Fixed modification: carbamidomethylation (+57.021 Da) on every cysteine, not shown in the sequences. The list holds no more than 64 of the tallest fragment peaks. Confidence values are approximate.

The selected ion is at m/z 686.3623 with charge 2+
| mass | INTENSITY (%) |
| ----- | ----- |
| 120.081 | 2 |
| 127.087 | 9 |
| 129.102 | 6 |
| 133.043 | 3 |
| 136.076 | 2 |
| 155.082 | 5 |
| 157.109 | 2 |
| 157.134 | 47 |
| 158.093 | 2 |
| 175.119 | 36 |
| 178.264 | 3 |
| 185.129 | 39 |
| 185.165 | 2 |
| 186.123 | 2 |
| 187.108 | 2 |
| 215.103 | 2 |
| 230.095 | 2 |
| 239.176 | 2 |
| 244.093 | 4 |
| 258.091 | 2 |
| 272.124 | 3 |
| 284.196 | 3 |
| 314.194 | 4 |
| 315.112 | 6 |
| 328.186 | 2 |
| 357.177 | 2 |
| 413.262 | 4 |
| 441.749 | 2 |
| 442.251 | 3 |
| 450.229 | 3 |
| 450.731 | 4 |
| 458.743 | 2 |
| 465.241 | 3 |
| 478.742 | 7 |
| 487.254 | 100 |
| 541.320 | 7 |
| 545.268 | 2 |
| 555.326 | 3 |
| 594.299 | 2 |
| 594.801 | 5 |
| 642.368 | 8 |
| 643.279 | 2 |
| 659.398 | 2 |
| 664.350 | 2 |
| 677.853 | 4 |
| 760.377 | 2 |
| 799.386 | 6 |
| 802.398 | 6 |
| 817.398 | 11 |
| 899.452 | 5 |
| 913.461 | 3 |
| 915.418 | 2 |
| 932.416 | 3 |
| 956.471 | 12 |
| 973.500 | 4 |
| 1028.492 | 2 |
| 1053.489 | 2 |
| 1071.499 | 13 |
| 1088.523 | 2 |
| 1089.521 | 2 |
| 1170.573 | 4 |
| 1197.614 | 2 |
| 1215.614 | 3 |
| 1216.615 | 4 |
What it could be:
1. ALVDGPCTQVRR 99%
PTMs: only the fixed ones; Molecular formula: C56H98N20O18S; Monoisotopic mass: 1370.7089 Da; Precursor mass error: +0.9 ppm; Share of listed intensity explained: 81%; Bond coverage: 6 of 11; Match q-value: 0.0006; Precursor neutral mass: 1370.710 Da; Order not shown by the fragments: A1-L2, P6-C7, T8-R11
Interpreted peaks:
* 487.254 = y8 2+
* 157.134 = a2
* 185.129 = b2
* 175.119 = y1
* 1071.499 = y9-NH3
* 956.471 = y8-NH3
* 127.087 = int. GP-CO
* 642.368 = y5-NH3
* 541.320 = y4-NH3
* 478.742 = y8-NH3 2+
* 315.112 = int. GPC
* 802.398 = y6-NH3
* 155.082 = int. GP
* 899.452 = y7-NH3
* 413.262 = y3-NH3
* 973.500 = y8
* 1170.573 = y10-NH3
* 677.853 = precursor-NH3 2+
* 314.194 = y2-NH3
* 272.124 = int. VDG
* 133.043 = imm. C(cam)
* 450.229 = y7-NH3 2+
* 284.196 = b3
* 157.109 = y1-H2O
* 258.091 = int. PC
* 187.108 = int. VD-CO
* 1089.521 = y9 isotope
* 458.743 = y7 2+
* 1088.523 = y9
* 215.103 = int. VD
* 594.299 = y10 2+
* 230.095 = int. PC-CO
* 1197.614 = b11
* 659.398 = y5
* 328.186 = int. LVD
* 158.093 = y1-NH3

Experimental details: Sample species: Homo sapiens. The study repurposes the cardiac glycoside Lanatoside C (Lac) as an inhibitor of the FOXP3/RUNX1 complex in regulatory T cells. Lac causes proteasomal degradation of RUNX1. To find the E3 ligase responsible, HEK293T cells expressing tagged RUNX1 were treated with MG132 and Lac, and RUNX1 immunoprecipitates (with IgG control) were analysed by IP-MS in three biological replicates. Conditions of this sample: strain: HEK293T expressing RUNX1-Clu-Myc; genotype: overexpression of RUNX1-Clu-Myc; treatment: MG132 then Lanatoside C; dose: MG132 5 µM; time: MG132 1 h, then Lanatoside C 6 h. The protein sample was treated with trypsin for digestion. Data were collected with HCD fragmentation on Orbitrap Fusion Lumos.